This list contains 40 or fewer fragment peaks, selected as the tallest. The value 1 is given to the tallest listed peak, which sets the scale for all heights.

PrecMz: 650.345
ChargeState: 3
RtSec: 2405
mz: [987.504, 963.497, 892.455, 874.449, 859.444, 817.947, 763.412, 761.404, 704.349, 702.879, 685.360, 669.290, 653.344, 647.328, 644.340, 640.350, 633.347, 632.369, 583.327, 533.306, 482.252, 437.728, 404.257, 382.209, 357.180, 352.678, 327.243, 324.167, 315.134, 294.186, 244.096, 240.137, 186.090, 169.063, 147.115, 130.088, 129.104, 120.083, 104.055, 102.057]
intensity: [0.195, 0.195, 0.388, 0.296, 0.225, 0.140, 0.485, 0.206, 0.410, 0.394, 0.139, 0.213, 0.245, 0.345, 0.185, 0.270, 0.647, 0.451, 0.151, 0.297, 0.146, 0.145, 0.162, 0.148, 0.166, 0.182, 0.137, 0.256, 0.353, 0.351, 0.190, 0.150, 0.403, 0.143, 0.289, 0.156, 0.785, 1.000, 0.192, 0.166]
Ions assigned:
- y(1) +K, 147.115
- y(3) +KE, 404.257
- y(5) +VE, 632.369
- y(6) +M, 763.412
- y(6)++, 382.209
- y(7) +E, 892.455
- y(8) +A, 963.497
- y(8)++, 482.252
- y(13)++, 761.404
- y(14)++ +L, 817.947
- b(2) +AN, 186.090
- b(3) +E, 315.134
- b(6) +LKE, 685.360
- y(1)-H2O, 129.104
- y(1)-NH3, 130.088
- y(7)-H2O, 874.449
- y(7)-H2O++, 437.728
- b(2)-NH3, 169.063
- parent-H2O+++, 644.340
- internal NE, 244.096
- internal NEL, 357.180
- Imm-E, 102.057
- Imm-M, 104.055
Proposed peptides: {"ANELKELSTAEMVEKEK": "very strong"}
Monoisotopic mass: 1947.9823 Da | Bonds covered: 10 of 16 | From protein: Large ribosomal subunit protein uL29 (rpmC, A0A2R7ZTN3) | Protein positions: 3-19 | Organism: Carnobacterium divergens | Precursor neutral mass: 1948.013 Da | Residues whose order the peaks leave open: A1-N2, K5-E6, L7-T9, V13-E14, K15-E16

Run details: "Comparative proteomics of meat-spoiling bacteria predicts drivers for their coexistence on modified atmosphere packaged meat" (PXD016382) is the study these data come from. Conditions of this sample: material: bacterial cells; medium: meat simulation medium; time: exponential growth phase. Proteins were digested with trypsin. Fragmentation by HCD; spectra measured on Q Exactive HF-X.